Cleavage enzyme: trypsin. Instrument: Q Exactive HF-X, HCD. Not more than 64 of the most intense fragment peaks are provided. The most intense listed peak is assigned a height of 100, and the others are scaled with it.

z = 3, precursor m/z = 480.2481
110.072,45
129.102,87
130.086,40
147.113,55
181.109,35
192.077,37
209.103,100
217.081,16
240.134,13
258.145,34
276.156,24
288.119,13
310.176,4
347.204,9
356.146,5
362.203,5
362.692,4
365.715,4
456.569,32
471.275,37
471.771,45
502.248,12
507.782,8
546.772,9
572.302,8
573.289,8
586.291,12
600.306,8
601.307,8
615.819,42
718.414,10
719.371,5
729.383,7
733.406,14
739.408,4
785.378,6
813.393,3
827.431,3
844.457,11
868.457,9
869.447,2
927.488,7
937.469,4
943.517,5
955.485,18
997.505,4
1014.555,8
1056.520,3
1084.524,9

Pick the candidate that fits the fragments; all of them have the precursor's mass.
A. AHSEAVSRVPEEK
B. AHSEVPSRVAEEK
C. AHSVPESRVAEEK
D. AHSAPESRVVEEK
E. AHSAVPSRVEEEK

A; AHSEAVSRVPEEK.

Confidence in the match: 0.99
Peak identities: 110.072 -> imm. H | 129.102 -> y1-H2O | 130.086 -> y1-NH3 | 147.113 -> y1 | 181.109 -> a2 | 209.103 -> b2 | 217.081 -> int(SE) | 258.145 -> y2-H2O | 276.156 -> y2 | 288.119 -> int(SEA) | 356.146 -> int(PEE) | 456.569 -> y12^3+ | 502.248 -> y4 | 507.782 -> y9^2+ | 572.302 -> y10^2+ | 573.289 -> b11-H2O^2+ | 615.819 -> y11^2+ | 739.408 -> y6-H2O | 827.431 -> y7-NH3 | 844.457 -> y7 | 943.517 -> y8 | 1014.555 -> y9